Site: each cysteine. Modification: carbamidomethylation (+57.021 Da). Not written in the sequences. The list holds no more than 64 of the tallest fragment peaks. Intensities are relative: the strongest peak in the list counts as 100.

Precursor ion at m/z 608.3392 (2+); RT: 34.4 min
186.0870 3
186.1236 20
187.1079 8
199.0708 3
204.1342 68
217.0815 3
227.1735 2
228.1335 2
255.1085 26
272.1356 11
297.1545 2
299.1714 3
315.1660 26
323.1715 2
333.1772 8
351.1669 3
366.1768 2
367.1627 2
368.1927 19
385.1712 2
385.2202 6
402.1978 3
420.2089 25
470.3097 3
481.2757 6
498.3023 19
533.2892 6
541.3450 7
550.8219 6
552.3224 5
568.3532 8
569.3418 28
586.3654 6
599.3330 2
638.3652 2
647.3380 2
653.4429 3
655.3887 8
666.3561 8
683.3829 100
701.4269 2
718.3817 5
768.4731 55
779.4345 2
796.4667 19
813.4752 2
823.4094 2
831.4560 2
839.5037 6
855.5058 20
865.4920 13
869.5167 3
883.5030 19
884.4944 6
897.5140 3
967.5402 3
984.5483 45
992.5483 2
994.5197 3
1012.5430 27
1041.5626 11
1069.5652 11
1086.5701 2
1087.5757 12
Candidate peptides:
1. DRLLANISEGK | confident, 99%
Chemical formula: C51H90N16O18; Calculated mass: 1214.6619 Da; Precursor mass error: +1.6 ppm; Backbone bonds with an ion: 10 of 10; From protein: BRE1 E3 ubiquitin ligase (LMXM_32_0590, E9B3P0); Taxon: Leishmania mexicana; Neutral mass: 1214.664 Da; Order not shown by the fragments: none
Matched peaks: 204.1342 -> y(2), 333.1772 -> y(3), 420.2089 -> y(4), 533.2892 -> y(5), 647.3380 -> y(6), 718.3817 -> y(7), 831.4560 -> y(8), 550.8219 -> y(10) 2+, 272.1356 -> b(2), 385.2202 -> b(3), 498.3023 -> b(4), 569.3418 -> b(5), 683.3829 -> b(6), 796.4667 -> b(7), 883.5030 -> b(8), 1012.5430 -> b(9), 1069.5652 -> b(10), 186.1236 -> y(2)-H2O, 187.1079 -> y(2)-NH3, 315.1660 -> y(3)-H2O, 402.1978 -> y(4)-H2O, 255.1085 -> b(2)-NH3, 368.1927 -> b(3)-NH3, 481.2757 -> b(4)-NH3, 666.3561 -> b(6)-NH3, 779.4345 -> b(7)-NH3, 865.4920 -> b(8)-H2O, 470.3097 -> a(4), 541.3450 -> a(5), 655.3887 -> a(6), 768.4731 -> a(7), 855.5058 -> a(8), 984.5483 -> a(9), 1041.5626 -> a(10), 599.3330 -> parent-H2O 2+, 186.0870 -> int AN, 199.0708 -> int SE-H2O, 217.0815 -> int SE, 227.1735 -> int LL, 228.1335 -> int NI, 299.1714 -> int LAN

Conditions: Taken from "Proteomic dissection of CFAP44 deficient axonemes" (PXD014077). This one is from Leishmania mexicana MHOM/GT/2001/U1103. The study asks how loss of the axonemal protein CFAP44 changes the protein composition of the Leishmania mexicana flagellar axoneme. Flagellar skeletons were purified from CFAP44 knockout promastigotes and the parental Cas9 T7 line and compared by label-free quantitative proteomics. Sample conditions: strain: MHOM/GT/2001/U1103 Cas9 T7; material: flagellar skeletons (axonemes) of promastigotes; genotype: parental (Cas9 T7); extract: detergent- and salt-insoluble flagellar skeleton fraction. Enzyme: trypsin. Instrument: Q Exactive, HCD.